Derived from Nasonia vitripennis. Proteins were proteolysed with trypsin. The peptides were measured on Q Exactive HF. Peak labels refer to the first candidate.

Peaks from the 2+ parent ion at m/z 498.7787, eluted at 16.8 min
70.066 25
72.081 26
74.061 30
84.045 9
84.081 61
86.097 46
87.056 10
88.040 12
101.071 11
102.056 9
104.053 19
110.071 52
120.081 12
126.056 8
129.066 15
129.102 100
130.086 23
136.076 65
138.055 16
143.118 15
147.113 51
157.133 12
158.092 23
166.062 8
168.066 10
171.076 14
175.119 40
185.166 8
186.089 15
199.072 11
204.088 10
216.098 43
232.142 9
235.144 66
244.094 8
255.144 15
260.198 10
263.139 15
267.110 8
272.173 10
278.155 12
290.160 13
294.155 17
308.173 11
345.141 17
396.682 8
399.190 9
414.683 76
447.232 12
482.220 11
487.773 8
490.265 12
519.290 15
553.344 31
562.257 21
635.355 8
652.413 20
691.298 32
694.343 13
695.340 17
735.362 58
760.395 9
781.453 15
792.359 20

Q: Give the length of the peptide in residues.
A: 9 residues.

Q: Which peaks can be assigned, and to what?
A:
imm. V	72.081
a1	74.061
imm. E-H2O	84.045
imm. K-NH3	84.081
imm. L/I	86.097
imm. N	87.056
imm. E	102.056
imm. H	110.071
y1-H2O	129.102
y1-NH3	130.086
y1	147.113
b2-NH3	199.072
b2	216.098
y2	260.198
internal VGH	294.155
b3	345.141
parent-NH3 2+	490.265
y5	553.344
y6	652.413
y7	781.453

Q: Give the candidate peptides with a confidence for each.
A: TNEVGHVIK
Match probability: 99%
Alternatives: none

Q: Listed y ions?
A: y1, y2, y5, y6 and y7.

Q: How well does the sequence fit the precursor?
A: m/z calculated: 498.7773. Resulting error: +2.9 ppm.